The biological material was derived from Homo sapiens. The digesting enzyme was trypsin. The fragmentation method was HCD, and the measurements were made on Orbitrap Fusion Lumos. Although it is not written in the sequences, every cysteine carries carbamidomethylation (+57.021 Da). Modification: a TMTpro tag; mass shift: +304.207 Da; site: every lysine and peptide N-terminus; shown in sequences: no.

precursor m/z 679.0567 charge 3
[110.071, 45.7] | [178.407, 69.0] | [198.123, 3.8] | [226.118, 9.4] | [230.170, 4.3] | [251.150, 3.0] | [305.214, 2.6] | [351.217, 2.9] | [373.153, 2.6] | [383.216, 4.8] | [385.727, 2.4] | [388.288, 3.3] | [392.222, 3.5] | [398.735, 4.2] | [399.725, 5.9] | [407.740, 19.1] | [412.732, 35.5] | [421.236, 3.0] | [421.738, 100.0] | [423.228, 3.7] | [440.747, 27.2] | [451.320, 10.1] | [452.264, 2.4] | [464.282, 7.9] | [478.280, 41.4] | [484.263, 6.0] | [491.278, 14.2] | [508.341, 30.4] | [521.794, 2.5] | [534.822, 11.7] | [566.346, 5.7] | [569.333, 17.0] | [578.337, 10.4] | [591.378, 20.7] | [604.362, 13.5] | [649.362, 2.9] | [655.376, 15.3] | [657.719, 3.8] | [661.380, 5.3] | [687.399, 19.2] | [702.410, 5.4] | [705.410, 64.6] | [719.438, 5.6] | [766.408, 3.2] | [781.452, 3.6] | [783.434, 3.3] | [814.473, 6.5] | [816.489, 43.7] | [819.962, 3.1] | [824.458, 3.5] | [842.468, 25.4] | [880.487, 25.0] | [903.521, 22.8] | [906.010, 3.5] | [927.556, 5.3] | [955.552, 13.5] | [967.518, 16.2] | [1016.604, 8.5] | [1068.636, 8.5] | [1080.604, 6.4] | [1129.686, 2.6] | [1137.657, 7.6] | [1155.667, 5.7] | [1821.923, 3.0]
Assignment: ADLTHLLSPQM[Oxidation]GK [very strong, 99%]
Modifications: oxidation on M11
Mass error: +2.6 ppm
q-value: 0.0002
Species: Homo sapiens
Precursor neutral mass: 2034.148 Da
Stretches of unproven order: A1-D2
What each peak is:
- y1, 451.32
- y2, 508.34
- y3, 655.38
- y4, 783.43
- y4^2, 392.22
- y5, 880.49
- y5^2, 440.75
- y6, 967.52
- y6^2, 484.26
- y7, 1080.60
- b2, 491.28
- b3, 604.36
- b4, 705.41
- b5, 842.47
- b5^2, 421.74
- b6, 955.55
- b6^2, 478.28
- b7, 1068.64
- b7^2, 534.82
- b8, 1155.67
- b8^2, 578.34
- y3-CH4SO, 591.38
- y4-CH4SO, 719.44
- y4-NH3, 766.41
- y5-CH4SO, 816.49
- y6-CH4SO, 903.52
- y6-CH4SO^2, 452.26
- y7-CH4SO, 1016.60
- y8-CH4SO, 1129.69
- b4-H2O, 687.40
- b5-H2O, 824.46
- b5-H2O^2, 412.73
- b8-H2O, 1137.66
- b8-H2O^2, 569.33
- a5, 814.47
- a6, 927.56
- p-CH4SO^3, 657.72
- int. PQ-CO, 198.12
- int. PQ, 226.12
- int. HL, 251.15
- int. PQM[Oxidation], 373.15
- imm. H, 110.07
- intact tag, 305.21